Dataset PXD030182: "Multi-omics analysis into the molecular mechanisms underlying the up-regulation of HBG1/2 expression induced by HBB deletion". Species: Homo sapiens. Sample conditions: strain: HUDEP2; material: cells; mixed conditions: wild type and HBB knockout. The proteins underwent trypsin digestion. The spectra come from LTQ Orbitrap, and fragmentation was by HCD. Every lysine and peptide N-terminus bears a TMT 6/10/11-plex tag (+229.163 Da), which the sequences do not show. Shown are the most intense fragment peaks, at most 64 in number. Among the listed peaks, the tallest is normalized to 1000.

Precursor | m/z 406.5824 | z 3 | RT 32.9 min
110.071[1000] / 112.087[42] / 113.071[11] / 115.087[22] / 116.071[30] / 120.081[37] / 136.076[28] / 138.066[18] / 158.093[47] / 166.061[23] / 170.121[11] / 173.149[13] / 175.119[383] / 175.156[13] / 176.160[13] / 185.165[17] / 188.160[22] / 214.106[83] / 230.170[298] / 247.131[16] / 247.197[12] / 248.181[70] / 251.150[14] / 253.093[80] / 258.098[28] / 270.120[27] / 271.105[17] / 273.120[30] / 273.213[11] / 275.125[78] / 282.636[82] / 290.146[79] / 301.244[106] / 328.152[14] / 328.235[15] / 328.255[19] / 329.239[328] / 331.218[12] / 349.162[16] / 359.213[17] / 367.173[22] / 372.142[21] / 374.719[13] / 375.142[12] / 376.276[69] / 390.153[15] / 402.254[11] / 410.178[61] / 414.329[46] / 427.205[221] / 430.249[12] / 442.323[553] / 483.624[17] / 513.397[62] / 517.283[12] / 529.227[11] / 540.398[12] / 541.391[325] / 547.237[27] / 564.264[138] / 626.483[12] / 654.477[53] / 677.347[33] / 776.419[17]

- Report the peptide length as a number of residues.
  Peptide length = 8 residues.

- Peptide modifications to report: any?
  No, none.

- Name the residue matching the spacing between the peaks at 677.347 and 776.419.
  The spacing of 99.072 matches valine (V), whose residue mass is 99.068.

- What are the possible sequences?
  VLVIHHDR
Conf.: 99%

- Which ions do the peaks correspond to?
  110.071: immonium H; 112.087: immonium R-NH3; 158.093: y1-NH3; 175.119: y1; 214.106: y3++; 230.170: intact tag; 247.131: int. HH-CO; 251.150: int. IH; 253.093: int. HD; 273.120: y2-NH3; 275.125: int. HH; 282.636: y4++; 290.146: y2; 301.244: a1; 329.239: b1; 390.153: int. HHD; 410.178: y3-NH3; 414.329: a2; 427.205: y3; 442.323: b2; 513.397: a3; 541.391: b3; 547.237: y4-NH3; 564.264: y4; 626.483: a4; 654.477: b4; 677.347: y5; 776.419: y6

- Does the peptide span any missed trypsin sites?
  Count: 0.

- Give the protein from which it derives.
  Tetratricopeptide repeat protein 12 (TTC12, Q9H892), residues 334 to 341.

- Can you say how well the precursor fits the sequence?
  A theoretical m/z of 406.5821 puts the error at +0.9 ppm.